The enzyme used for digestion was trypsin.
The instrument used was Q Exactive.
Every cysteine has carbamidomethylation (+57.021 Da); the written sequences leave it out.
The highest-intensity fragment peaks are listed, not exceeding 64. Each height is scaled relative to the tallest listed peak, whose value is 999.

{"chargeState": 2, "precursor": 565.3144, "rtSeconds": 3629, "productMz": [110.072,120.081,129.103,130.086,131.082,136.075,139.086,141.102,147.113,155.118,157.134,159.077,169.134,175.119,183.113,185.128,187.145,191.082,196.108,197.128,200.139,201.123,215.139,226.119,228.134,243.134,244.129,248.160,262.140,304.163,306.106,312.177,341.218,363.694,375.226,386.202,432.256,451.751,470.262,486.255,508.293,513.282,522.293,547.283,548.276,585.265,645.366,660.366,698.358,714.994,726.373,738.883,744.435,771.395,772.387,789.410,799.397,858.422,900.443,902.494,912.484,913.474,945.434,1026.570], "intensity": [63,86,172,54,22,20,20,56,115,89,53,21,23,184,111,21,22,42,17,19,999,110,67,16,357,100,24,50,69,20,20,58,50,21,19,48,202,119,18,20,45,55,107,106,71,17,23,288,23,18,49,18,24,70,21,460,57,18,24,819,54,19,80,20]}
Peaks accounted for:
m/z 175.119: y1
m/z 304.163: y2
m/z 432.256: y3
m/z 547.283: y4
m/z 660.366: y5
m/z 789.410: y6
m/z 902.494: y7
m/z 451.751: y7^2
m/z 508.293: y8^2
m/z 228.134: b2
m/z 341.218: b3
m/z 470.262: b4
m/z 771.395: y6-H2O
m/z 772.387: y6-NH3
m/z 386.202: y6-H2O^2
m/z 200.139: a2
m/z 215.139: internal LE-CO
m/z 243.134: internal LE
m/z 244.129: internal DK
m/z 486.255: internal EIDK
First choice: NILEIDKER
Certainty: high
Explained intensity: 66%
Bonds covered: 8 of 8
Protein: Delta(24)-sterol reductase (SHCRBa_119_B13_F_300, A0A059Q183)
Residues: 117-125
Precursor neutral mass: 1128.614 Da